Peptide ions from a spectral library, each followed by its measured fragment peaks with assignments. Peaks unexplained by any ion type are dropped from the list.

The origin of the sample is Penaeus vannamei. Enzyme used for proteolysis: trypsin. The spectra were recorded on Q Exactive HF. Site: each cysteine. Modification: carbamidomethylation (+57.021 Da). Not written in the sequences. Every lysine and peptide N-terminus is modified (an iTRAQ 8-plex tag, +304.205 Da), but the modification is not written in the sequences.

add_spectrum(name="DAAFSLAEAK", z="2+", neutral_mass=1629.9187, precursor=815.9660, peak_list=[(420.237, 100, "b1"), (451.315, 83, "y1"), (491.280, 53, "b2"), (522.353, 28, "y2"), (534.317, 11, "a3"), (562.309, 49, "b3"), (651.393, 12, "y3"), (709.379, 30, "b4"), (722.438, 19, "y4"), (778.402, 20, "b5-H2O"), (796.411, 26, "b5"), (891.482, 15, "b6-H2O"), (909.486, 16, "b6"), (922.539, 12, "y6"), (980.536, 20, "b7"), (1109.572, 17, "b8"), (1180.605, 11, "b9"), (1211.687, 12, "y9")])
Confidence: 99%

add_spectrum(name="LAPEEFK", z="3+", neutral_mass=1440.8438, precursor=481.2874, peak_list=[(102.055, 19, "immonium E"), (356.145, 20, "int. PEE"), (390.299, 8, "a1"), (418.294, 80, "b1"), (451.315, 100, "y1"), (489.331, 87, "b2"), (598.384, 30, "y2"), (715.431, 12, "b4"), (727.432, 13, "y3"), (844.467, 7, "b5")])
Confidence: 98%

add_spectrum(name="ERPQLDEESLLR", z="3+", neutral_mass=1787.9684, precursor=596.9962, peak_list=[(102.055, 11, "immonium E"), (112.087, 13, "immonium R-NH3"), (158.092, 16, "y1-NH3"), (175.119, 100, "y1"), (271.176, 12, "y2-NH3"), (295.680, 13, "b2(2+)"), (434.253, 30, "b1"), (488.323, 15, "y4"), (522.292, 33, "b6(2+)"), (573.327, 21, "b2-NH3"), (586.811, 11, "b7(2+)"), (617.365, 12, "y5"), (651.335, 23, "b8(2+)"), (685.843, 20, "b9-H2O(2+)"), (694.850, 39, "b9(2+)"), (742.888, 14, "b10-NH3(2+)"), (746.402, 22, "y6"), (861.432, 22, "y7"), (974.528, 11, "y8"), (1199.624, 11, "y10")])
Confidence: 99%

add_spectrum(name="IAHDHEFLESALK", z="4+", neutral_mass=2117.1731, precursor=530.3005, peak_list=[(102.055, 12, "immonium E"), (110.072, 37, "immonium H"), (282.704, 9, "y2(2+)"), (385.534, 5, "b7(3+)"), (418.294, 39, "b1"), (439.741, 14, "b5(2+)"), (451.316, 100, "y1"), (489.331, 6, "b2"), (495.258, 8, "b10(3+)"), (504.264, 55, "b6(2+)"), (564.399, 24, "y2"), (577.797, 65, "b7(2+)"), (634.338, 19, "b8(2+)"), (698.860, 12, "b9(2+)"), (733.372, 24, "b10-H2O(2+)"), (741.418, 10, "b4"), (742.379, 6, "b10(2+)")])
Confidence: 99%

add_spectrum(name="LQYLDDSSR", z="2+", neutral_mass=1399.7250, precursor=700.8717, peak_list=[(136.076, 100, "immonium Y"), (175.119, 37, "y1"), (305.209, 37, "intact tag"), (349.183, 44, "y3"), (390.297, 11, "a1"), (418.294, 71, "b1"), (464.208, 31, "y4"), (546.354, 13, "b2"), (709.413, 10, "b3"), (855.381, 15, "y7"), (937.527, 8, "b5"), (966.424, 12, "y8-NH3"), (983.435, 21, "y8")])
Confidence: 99%

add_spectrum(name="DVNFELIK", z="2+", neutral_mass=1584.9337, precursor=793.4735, peak_list=[(305.211, 14, "intact tag"), (391.159, 4, "int. NFE"), (420.237, 100, "b1"), (451.316, 62, "y1"), (491.311, 7, "a2"), (504.245, 3, "int. NFEL"), (519.307, 26, "b2"), (564.398, 18, "y2"), (633.349, 32, "b3"), (677.484, 16, "y3"), (752.422, 8, "a4"), (780.418, 20, "b4"), (784.466, 5, "parent-H2O(2+)"), (784.963, 8, "parent-NH3(2+)"), (806.527, 6, "y4"), (881.467, 3, "a5"), (909.461, 45, "b5"), (953.593, 7, "y5"), (994.554, 4, "a6"), (1004.543, 6, "b6-H2O"), (1022.546, 36, "b6"), (1067.641, 11, "y6"), (1107.628, 4, "a7"), (1117.620, 4, "b7-H2O"), (1135.626, 22, "b7"), (1166.712, 8, "y7")])
Confidence: 99%